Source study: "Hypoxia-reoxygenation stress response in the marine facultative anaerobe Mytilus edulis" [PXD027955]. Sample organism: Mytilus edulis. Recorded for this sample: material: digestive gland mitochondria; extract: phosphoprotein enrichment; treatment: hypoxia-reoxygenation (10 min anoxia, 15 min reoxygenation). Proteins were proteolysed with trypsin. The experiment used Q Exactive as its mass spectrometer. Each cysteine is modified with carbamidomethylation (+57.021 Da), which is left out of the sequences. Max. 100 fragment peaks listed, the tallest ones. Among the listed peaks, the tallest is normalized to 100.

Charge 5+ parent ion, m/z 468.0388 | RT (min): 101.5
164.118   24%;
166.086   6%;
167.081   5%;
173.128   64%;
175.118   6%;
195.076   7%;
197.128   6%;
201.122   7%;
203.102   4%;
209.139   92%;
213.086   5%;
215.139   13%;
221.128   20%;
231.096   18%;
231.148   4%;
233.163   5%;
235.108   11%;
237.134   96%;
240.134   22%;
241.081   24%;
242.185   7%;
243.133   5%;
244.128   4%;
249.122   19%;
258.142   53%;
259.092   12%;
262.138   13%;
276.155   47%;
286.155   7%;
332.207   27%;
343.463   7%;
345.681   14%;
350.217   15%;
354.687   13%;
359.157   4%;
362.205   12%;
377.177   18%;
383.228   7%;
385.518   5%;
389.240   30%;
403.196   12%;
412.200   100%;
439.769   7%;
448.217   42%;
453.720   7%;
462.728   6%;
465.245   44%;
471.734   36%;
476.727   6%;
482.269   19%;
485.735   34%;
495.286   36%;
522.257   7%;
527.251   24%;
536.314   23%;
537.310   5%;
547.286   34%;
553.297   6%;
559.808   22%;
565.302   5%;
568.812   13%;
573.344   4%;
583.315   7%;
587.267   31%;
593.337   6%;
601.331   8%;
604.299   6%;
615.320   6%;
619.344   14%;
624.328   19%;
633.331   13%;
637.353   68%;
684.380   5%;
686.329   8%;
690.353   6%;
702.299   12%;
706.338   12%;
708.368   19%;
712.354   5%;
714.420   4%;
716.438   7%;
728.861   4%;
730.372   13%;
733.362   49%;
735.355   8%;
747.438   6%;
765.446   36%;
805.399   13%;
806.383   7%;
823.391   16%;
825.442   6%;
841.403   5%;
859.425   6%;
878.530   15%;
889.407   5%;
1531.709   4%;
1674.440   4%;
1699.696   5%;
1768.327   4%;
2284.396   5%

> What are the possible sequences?
HVLDKDDFTEEELKTFIEK 99%

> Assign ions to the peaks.
TE-CO internal = 203.102, a2 = 209.139, TE-H2O internal = 213.086, EL-CO internal = 215.139, FT-CO internal = 221.128, TE internal = 231.096, b2 = 237.134, EE-H2O internal = 241.081, LK internal = 242.185, EL internal = 243.133, DK internal = 244.128, FT internal = 249.122, y2-H2O = 258.142, EE internal = 259.092, y2 = 276.155, b3-H2O = 332.207, b6-H2O++ = 345.681, b3 = 350.217, b6++ = 354.687, DKD internal = 359.157, TFI internal = 362.205, y6++ = 383.228, y3 = 389.240, b7-H2O++ = 403.196, b7++ = 412.200, y7++ = 439.769, b4 = 465.245, b8-H2O++ = 476.727, b8++ = 485.735, y8-H2O++ = 495.286, b9-H2O++ = 527.251, y9-H2O++ = 559.808, y9++ = 568.812, b5 = 593.337, y5-H2O = 619.344, y10-H2O++ = 624.328, y10++ = 633.331, y5 = 637.353, b6-H2O = 690.353, b6 = 708.368, y6-H2O = 747.438, y6 = 765.446, b7 = 823.391, b14-H2O++ = 841.403, y7 = 878.530

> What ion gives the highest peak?
The peak at m/z 412.200 belongs to b7++, i.e. the first 7 residues (HVLDKDD), charge 2+.

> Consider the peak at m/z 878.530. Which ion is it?
m/z: 878.530 | Ion: y7 | Description: the last 7 residues (LKTFIEK), charge 1+